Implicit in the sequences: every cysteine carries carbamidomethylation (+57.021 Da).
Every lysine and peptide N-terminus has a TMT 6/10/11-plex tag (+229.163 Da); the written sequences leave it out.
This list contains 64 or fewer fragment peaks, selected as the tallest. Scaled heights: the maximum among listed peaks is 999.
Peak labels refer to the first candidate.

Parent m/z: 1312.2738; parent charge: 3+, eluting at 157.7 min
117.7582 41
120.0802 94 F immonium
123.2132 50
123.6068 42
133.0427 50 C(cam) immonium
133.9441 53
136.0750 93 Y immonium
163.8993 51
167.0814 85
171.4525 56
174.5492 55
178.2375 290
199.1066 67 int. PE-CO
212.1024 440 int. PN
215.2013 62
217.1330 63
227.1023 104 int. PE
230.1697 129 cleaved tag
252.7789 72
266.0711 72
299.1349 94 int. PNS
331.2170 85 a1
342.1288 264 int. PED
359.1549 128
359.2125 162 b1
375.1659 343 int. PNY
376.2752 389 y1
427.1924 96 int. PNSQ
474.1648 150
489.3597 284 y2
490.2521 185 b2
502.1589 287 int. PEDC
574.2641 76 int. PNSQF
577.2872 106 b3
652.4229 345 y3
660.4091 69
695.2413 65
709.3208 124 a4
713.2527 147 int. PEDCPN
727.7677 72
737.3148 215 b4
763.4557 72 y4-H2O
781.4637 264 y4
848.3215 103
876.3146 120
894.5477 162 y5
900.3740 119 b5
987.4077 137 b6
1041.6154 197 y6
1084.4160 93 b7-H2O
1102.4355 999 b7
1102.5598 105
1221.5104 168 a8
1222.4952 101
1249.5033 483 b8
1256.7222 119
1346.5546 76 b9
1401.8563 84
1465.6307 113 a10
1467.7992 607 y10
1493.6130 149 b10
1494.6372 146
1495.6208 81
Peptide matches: {"EMSCYSDFPFPEDCPNYVPNSQFLEYLK": "confident, 99%"}
Mods: only the fixed ones
Explained intensity: 77%
Bond coverage: 17 of 27
Protein match: Dimethylaniline monooxygenase [N-oxide-forming] (FMO1, A0ABI7WAA9)
Residues whose order the peaks leave open: P11-V18, P19-Q22

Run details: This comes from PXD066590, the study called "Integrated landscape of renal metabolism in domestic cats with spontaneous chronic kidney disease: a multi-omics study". This sample is of Felis catus origin. The protein sample was treated with trypsin for digestion. Acquisition was done on Orbitrap Fusion Lumos.